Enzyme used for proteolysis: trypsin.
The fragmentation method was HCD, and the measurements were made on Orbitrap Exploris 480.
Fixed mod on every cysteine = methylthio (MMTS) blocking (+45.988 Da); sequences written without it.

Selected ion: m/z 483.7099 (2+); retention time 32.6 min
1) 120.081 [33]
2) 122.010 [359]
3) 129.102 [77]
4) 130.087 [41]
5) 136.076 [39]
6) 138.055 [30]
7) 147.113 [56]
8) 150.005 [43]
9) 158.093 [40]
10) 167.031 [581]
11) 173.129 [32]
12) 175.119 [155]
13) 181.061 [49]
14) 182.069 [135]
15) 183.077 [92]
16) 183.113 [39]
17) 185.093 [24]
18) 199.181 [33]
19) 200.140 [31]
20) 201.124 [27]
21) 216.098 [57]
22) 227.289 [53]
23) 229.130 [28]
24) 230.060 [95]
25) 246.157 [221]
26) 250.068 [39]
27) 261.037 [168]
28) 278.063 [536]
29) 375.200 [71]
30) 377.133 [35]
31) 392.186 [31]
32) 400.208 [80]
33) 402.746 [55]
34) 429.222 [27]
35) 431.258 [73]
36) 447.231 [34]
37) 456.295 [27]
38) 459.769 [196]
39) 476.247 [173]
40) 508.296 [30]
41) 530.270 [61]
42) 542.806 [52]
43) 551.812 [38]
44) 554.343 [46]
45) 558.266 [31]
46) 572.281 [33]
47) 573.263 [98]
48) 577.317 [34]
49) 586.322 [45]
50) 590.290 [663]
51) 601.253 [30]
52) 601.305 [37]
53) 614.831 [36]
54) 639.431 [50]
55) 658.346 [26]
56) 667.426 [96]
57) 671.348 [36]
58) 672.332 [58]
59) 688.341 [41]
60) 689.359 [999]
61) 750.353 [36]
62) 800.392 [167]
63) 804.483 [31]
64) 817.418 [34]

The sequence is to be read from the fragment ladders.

A precursor at m/z 483.7099 with charge 2+ means a neutral mass of 965.405 Da.

y-ion ladder, read starting at the C-terminus, from H2O plus a proton (19.018):
y1 175.119: +156.101 = R
y2 246.157: +71.038 = A
y3 375.200: +129.043 = E
y4 476.247: +101.047 = T
y5 590.290: +114.043 = N
y6 689.359: +99.069 = V
y7 817.418: +128.059 = Q
From the last y ion to the intact peptide (MH+): 148.99 = C(+45.99)

b series, N-terminal residue first, counted from a proton (1.007):
b2 278.063: +277.056 = a gap consistent with C(+45.99) + Q
b3 377.133: +99.070 = V

The match is the peptide CQVNTEAR. Its calculated mass is 965.406 Da.

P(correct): 99%
Assigned peaks: 122.010 a1, 158.093 y1-NH3, 175.119 y1, 216.098 NT internal, 229.130 y2-NH3, 246.157 y2, 250.068 a2, 261.037 b2-NH3, 278.063 b2, 375.200 y3, 377.133 b3, 400.208 y7-H2O²⁺, 476.247 y4, 572.281 y5-H2O, 573.263 y5-NH3, 590.290 y5, 671.348 y6-H2O, 672.332 y6-NH3, 689.359 y6, 800.392 y7-NH3, 817.418 y7